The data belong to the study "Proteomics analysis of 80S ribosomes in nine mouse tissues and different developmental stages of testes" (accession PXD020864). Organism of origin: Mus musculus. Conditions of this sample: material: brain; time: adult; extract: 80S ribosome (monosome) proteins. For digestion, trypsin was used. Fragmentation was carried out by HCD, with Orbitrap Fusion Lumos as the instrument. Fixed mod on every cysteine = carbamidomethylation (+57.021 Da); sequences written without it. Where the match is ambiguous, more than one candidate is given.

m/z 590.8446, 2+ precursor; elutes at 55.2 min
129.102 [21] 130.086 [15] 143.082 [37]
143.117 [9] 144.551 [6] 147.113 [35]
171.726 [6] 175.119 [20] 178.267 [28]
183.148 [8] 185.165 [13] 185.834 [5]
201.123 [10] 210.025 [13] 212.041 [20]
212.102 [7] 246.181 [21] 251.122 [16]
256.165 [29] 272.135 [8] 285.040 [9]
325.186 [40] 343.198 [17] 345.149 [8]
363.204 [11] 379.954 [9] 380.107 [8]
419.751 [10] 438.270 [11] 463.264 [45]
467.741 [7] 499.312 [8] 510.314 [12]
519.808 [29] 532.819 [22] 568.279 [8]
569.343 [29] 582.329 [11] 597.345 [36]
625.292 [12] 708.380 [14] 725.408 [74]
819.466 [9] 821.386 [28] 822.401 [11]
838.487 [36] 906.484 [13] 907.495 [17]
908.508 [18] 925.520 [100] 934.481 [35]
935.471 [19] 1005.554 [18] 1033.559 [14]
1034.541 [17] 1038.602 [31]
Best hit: [Carbamyl]-VLSIQSHVVR (prob. 90%)
Modified residues: carbamylation on the N-terminus
Theoretical neutral mass: 1179.6724 Da
Share of listed intensity explained: 53%
Cleavages seen: 8 of 9
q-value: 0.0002
Organism: Mus musculus
Observed mass: 1179.675 Da
Order not shown by the fragments: H7-V8
Interpreted peaks:
129.102 [21](?) 130.086 [15](?) 143.082 [37](b1)
143.117 [9](?) 144.551 [6](?) 147.113 [35](?)
171.726 [6](?) 175.119 [20](y1) 178.267 [28](?)
183.148 [8](?) 185.165 [13](?) 185.834 [5](?)
201.123 [10](LS internal) 210.025 [13](?) 212.041 [20](?)
212.102 [7](?) 246.181 [21](?) 251.122 [16](?)
256.165 [29](b2) 272.135 [8](?) 285.040 [9](?)
325.186 [40](b3-H2O) 343.198 [17](b3) 345.149 [8](?)
363.204 [11](y6 2+) 379.954 [9](?) 380.107 [8](?)
419.751 [10](y7 2+) 438.270 [11](b4-H2O) 463.264 [45](y8 2+)
467.741 [7](?) 499.312 [8](?) 510.314 [12](y4)
519.808 [29](y9 2+) 532.819 [22](?) 568.279 [8](?)
569.343 [29](?) 582.329 [11](p-NH3 2+) 597.345 [36](y5)
625.292 [12](?) 708.380 [14](y6-NH3) 725.408 [74](y6)
819.466 [9](?) 821.386 [28](?) 822.401 [11](?)
838.487 [36](y7) 906.484 [13](?) 907.495 [17](b8)
908.508 [18](?) 925.520 [100](y8) 934.481 [35](?)
935.471 [19](?) 1005.554 [18](?) 1033.559 [14](?)
1034.541 [17](?) 1038.602 [31](y9)